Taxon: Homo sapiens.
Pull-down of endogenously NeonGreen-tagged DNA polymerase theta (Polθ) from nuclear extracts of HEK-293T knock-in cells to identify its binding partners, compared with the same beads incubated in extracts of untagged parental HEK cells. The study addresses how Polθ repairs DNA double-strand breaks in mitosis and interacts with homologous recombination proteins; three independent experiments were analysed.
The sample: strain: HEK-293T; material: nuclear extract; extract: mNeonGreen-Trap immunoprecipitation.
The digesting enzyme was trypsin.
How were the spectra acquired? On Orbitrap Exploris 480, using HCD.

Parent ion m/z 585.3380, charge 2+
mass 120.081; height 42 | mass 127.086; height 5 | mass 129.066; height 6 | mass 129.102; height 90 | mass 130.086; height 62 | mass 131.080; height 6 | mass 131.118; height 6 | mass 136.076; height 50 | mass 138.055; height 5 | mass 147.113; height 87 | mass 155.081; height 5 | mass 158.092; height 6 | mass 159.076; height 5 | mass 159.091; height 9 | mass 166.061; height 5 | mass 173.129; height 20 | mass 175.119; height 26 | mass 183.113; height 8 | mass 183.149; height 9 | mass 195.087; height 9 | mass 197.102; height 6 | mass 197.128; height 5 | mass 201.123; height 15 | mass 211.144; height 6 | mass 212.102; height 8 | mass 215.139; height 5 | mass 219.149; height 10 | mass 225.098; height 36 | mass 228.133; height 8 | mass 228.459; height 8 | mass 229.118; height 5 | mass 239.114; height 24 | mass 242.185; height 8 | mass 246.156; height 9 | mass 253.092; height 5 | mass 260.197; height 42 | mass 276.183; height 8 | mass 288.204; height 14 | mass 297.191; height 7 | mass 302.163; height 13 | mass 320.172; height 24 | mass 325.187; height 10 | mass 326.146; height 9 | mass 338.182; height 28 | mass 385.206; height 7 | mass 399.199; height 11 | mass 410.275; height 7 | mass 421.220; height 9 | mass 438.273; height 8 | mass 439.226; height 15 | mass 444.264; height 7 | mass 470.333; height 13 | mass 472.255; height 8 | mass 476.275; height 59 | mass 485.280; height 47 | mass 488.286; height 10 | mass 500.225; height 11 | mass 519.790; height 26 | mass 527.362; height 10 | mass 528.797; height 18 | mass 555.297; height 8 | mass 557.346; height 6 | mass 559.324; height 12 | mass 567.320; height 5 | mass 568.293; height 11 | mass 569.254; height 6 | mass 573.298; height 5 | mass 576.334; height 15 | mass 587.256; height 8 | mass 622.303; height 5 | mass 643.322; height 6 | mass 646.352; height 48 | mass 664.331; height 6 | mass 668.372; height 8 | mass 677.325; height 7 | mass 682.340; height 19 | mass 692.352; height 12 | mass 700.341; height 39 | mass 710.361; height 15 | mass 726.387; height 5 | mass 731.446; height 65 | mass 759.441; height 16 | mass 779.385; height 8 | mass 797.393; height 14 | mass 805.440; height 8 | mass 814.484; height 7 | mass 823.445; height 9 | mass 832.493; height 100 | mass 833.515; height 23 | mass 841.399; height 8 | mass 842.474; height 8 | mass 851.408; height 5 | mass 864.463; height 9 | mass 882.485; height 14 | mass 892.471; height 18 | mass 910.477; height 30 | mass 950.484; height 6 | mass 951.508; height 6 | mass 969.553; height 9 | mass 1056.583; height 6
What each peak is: immonium F 120.081; int. GP-CO 127.086; y1-H2O 129.102; y1-NH3 130.086; y1 147.113; int. GP 155.081; a2 173.129; b2-H2O 183.113; int. PL-CO 183.149; int. SH-CO 197.102; b2 201.123; int. PL 211.144; int. GGP 212.102; int. SH 225.098; int. HT 239.114; y2-H2O 242.185; y2 260.197; b3-H2O 320.172; int. GGPL 325.187; int. SHT 326.146; b3 338.182; b8++ 399.199; b4-H2O 421.220; b4 439.226; y4 470.333; y9-H2O++ 476.275; y9++ 485.280; y10-H2O++ 519.790; y10++ 528.797; b5-H2O 568.293; p-H2O++ 576.334; b6 643.322; b7 700.341; y7 731.446; b8-H2O 779.385; b8 797.393; y8-H2O 814.484; y8 832.493; a9 882.485; b9-H2O 892.471; b9 910.477; y9 969.553; y10 1056.583
Top hit: LSHTFGGPLLK (very high, 99%)
Modified residues: none; Chemical formula: C55H88N14O14; Mass error: +0.9 ppm; Explained intensity: 65%; Cleavages seen: 9 of 10; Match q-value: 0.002; Termini: one end was not made by the enzyme